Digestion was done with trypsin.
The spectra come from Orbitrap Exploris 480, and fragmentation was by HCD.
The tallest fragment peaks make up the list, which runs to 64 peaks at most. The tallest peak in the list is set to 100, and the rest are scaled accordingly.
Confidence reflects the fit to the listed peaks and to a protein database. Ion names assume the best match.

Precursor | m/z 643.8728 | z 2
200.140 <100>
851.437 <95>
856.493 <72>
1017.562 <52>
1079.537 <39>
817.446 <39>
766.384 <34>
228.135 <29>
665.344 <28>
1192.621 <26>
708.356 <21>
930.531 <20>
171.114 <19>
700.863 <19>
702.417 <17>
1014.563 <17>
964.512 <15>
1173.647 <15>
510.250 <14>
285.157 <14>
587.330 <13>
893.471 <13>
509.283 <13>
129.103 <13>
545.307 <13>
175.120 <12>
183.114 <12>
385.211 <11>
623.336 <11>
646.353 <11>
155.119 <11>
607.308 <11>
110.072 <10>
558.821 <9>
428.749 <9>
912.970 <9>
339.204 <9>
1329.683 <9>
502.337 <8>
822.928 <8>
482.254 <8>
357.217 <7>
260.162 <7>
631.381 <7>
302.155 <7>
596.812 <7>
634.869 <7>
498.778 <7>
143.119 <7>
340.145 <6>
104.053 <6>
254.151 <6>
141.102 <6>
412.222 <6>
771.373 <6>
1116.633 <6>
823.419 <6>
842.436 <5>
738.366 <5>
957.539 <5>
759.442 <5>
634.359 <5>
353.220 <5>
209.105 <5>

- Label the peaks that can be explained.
  m/z 502.337: y5
m/z 631.381: y6
m/z 702.417: y7
m/z 817.446: y8
m/z 930.531: y9
m/z 1017.562: y10
m/z 509.283: y10^2+
m/z 1116.633: y11
m/z 558.821: y11^2+
m/z 1173.647: y12
m/z 587.330: y12^2+
m/z 171.114: b2
m/z 357.217: b4
m/z 842.436: b9
m/z 129.103: y1-18
m/z 339.204: b4-18
m/z 143.119: a2
m/z 634.869: p-18^2+

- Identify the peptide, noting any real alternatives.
  IGVSLDAEGGKLK, 99%
Likely co-fragmented peptide: NIGIMAHIDAGKTTTTER [z=3] - y1 175.120, b2 228.135, b3 285.157, y5 607.308, y6 708.356, y8 893.471, y9 964.512, y10 1079.537, y11 1192.621, y12 1329.683